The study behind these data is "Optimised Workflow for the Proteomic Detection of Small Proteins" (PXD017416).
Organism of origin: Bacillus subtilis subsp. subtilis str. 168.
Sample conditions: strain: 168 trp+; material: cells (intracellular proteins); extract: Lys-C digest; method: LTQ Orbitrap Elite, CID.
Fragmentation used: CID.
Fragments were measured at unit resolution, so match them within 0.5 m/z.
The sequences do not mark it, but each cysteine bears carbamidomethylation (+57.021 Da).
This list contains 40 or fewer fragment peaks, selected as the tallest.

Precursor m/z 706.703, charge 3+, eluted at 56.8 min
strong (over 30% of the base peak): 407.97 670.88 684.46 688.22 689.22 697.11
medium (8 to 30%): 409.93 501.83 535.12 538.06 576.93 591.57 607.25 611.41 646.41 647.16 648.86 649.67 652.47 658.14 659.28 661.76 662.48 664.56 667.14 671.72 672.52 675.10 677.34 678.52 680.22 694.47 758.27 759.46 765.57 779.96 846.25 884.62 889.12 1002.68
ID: LVEPVNLGM[Oxidation]FPFPEISGQK (confidence 0.90)
Explained intensity: 16%; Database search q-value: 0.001; Source protein: Uncharacterized ABC transporter extracellular-binding protein YurO (yurO, O32156); Position in protein: 278-296; Taxon: Bacillus subtilis; Stretches of unproven order: L1-E3, P4-N6, M9-F10, P13-K19
Peaks accounted for:
y9++ 501.83
b11++ 607.25
y11++ 648.86
b6 652.47
y12++ 677.34
y7 758.27
y7 isotope 759.46
b7 765.57
y16++ 889.12